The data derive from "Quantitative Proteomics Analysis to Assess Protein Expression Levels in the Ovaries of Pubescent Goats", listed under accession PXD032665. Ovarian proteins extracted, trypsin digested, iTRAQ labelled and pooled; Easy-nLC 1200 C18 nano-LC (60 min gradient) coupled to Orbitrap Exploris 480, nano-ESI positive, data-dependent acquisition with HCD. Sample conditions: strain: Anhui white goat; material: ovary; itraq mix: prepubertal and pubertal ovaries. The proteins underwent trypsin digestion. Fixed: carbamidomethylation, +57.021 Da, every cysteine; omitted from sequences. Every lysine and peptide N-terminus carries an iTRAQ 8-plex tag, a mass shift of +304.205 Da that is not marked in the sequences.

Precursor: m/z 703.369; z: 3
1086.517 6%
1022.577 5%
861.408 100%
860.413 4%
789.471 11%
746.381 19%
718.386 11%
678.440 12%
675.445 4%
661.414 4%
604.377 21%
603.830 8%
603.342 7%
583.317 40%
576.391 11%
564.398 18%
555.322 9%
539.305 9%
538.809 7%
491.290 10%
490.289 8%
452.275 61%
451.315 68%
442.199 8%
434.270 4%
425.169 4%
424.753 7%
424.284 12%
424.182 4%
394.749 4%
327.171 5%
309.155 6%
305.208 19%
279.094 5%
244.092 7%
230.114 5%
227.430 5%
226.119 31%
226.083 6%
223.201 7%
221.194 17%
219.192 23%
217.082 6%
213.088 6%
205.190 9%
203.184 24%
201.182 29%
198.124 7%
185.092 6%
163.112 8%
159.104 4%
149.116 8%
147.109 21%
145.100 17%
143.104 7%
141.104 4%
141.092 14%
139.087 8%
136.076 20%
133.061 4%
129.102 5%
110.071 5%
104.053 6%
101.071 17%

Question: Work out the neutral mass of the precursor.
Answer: Subtract 1.00728 from the m/z and multiply the result by 3: 2107.085 Da.

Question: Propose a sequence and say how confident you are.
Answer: FMYDPQTDQNIK
Probability correct: 0.99

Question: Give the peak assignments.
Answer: 101.071 -> imm Q, 104.053 -> imm M, 136.076 -> imm Y, 185.092 -> int. DP-28, 198.124 -> int. PQ-28, 213.088 -> int. DP, 217.082 -> int. TD, 226.119 -> int. PQ, 230.114 -> int. QT, 244.092 -> int. DQ, 279.094 -> int. YD, 305.208 -> intact tag, 424.284 -> a1, 451.315 -> y1, 452.275 -> b1, 555.322 -> a2, 564.398 -> y2, 583.317 -> b2, 661.414 -> y3-17, 678.440 -> y3, 718.386 -> a3, 746.381 -> b3, 789.471 -> y4-17, 861.408 -> b4, 1022.577 -> y6, 1086.517 -> b6

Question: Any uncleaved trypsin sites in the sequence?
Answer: The peptide contains none.